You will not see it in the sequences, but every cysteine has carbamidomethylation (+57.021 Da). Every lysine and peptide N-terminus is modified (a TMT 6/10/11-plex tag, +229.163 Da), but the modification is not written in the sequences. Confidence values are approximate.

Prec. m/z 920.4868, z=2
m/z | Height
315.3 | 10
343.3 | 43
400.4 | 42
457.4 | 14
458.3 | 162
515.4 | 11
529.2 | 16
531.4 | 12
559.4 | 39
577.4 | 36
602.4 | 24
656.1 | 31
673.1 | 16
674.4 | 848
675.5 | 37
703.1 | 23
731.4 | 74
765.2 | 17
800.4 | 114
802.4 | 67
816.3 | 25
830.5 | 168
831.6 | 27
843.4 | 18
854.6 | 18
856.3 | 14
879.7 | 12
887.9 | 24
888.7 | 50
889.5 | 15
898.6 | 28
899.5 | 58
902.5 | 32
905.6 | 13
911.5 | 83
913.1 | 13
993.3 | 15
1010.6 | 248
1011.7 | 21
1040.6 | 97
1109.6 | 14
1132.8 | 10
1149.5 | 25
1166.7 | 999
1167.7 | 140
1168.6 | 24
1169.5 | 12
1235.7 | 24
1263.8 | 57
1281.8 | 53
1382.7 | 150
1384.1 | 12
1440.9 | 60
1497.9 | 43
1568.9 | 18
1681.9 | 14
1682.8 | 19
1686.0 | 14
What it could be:
1. LDTN(deam)GVPLPSSEQPR | 99%
Calculated monoisotopic mass: 1838.9577 Da
Mass error: +0.7 ppm
Explained intensity: 84%
Cleavages seen: 9 of 14
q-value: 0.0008
From protein: Uncharacterized protein (PAPYR_4331, A0ABQ8US89)
Residues: 123-137
Organism: Paratrimastix pyriformis
Neutral mass: 1838.959 Da
Peak labels: 400.4 -> y3+ +QPR, 800.4 -> y7+, 1010.6 -> y9+ +PL, 1166.7 -> y11+ +GV, 1281.8 -> y12+ +N(deam), 1382.7 -> y13+ +T, 1497.9 -> y14+ +D, 343.3 -> b1+ +L, 458.3 -> b2+ +D, 559.4 -> b3+ +T, 674.4 -> b4+ +N(deam), 731.4 -> b5+ +G, 830.5 -> b6+ +V, 1040.6 -> b8+ +PL, 1440.9 -> b12+, 1568.9 -> b13+ +Q, 531.4 -> a3+, 802.4 -> a6+, 899.5 -> a7+, 911.5 -> prec-H2O++, 675.5 -> b4+ isotope, 831.6 -> b6+ isotope, 1011.7 -> y9+ isotope, 1167.7 -> y11+ isotope

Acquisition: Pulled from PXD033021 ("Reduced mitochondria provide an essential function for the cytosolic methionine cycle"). In terms of species, the sample is from Paratrimastix pyriformis. Conditions of this sample: material: cells; tmt channels: differential centrifugation subcellular fractions (LOPIT). Digestion enzyme: trypsin. Instrument = Orbitrap Fusion; fragmentation = CID. Expect fragment mass errors of up to 0.5 m/z.